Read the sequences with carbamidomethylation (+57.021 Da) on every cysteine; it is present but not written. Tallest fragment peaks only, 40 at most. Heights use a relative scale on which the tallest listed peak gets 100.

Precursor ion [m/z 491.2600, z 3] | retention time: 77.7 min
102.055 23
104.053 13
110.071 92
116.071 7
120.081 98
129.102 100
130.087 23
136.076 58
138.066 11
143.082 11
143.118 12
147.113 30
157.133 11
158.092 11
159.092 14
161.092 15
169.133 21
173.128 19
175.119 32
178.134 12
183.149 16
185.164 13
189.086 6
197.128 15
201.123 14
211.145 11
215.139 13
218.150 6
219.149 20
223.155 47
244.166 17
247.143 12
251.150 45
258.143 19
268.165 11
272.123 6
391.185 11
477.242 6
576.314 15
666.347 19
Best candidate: HLPVEMVFKDEK
Confidence: 0.99
Not ruled out: -
PTMs: none
Calculated mass: 1470.7541 Da
Matched intensity: 67%
Protein's organism: Phaeocystis antarctica
Interpreted peaks: 129.102 is y1-H2O | 120.081 is immonium F | 110.071 is immonium H | 223.155 is a2 | 251.150 is b2 | 147.113 is y1 | 102.055 is immonium E | 130.087 is y1-NH3 | 169.133 is int PV-CO | 219.149 is int VF-CO | 666.347 is y5 | 258.143 is y2-H2O | 183.149 is int LP-CO | 197.128 is int PV | 576.314 is b5 | 104.053 is immonium M | 247.143 is int VF | 391.185 is y3 | 211.145 is int LP

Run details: The sample was taken from Phaeocystis antarctica. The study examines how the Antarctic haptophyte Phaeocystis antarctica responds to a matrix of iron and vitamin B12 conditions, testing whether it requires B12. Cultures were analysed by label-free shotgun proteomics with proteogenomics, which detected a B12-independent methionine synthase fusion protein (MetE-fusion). Tryptic digests of culture proteins; trap and C18 reverse-phase nano-LC (140 min gradient) on a Q Exactive Orbitrap, data-dependent top-10 MS2, label-free. Digestion: trypsin. Mass spectrometer used: Q Exactive.